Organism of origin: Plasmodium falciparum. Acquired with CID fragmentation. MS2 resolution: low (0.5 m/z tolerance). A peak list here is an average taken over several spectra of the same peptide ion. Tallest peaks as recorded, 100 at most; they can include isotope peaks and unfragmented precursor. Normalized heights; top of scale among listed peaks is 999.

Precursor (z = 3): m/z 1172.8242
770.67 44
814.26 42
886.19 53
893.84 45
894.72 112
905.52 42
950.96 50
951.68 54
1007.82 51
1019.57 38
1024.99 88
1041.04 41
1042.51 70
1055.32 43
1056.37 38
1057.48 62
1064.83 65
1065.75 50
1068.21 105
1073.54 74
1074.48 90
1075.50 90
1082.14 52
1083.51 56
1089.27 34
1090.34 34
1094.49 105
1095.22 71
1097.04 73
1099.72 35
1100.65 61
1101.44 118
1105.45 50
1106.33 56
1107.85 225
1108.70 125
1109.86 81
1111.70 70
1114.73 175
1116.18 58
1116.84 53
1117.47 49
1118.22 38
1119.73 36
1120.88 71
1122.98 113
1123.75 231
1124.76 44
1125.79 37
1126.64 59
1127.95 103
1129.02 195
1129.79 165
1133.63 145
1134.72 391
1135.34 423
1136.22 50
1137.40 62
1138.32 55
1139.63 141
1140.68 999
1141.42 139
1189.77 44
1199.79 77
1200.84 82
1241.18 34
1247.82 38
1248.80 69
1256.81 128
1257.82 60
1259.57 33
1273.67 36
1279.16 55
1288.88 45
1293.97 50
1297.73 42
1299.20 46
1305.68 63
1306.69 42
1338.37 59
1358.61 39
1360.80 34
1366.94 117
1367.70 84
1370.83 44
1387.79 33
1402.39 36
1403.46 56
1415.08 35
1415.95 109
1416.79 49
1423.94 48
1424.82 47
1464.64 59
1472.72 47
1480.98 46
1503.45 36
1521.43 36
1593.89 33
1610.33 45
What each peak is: 905.52 [y7]; 1042.51 [y8]; 1141.42 [y9]; 1107.85 [y18++]; 1415.95 [y23++]; 1256.81 [y21-H3PO4++]; 1366.94 [y23-H3PO4++]; 1139.63 [b20-H3PO4++]; 1114.73 [b19++ or b28+++]
Best candidate: SIEENNGYNS[Phospho]DSNLLC[Carbamidomethyl]SHNFVHNENEMLR (confidence 80%); or SIEENNGYNSDS[Phospho]NLLC[Carbamidomethyl]SHNFVHNENEMLR (confidence 10%)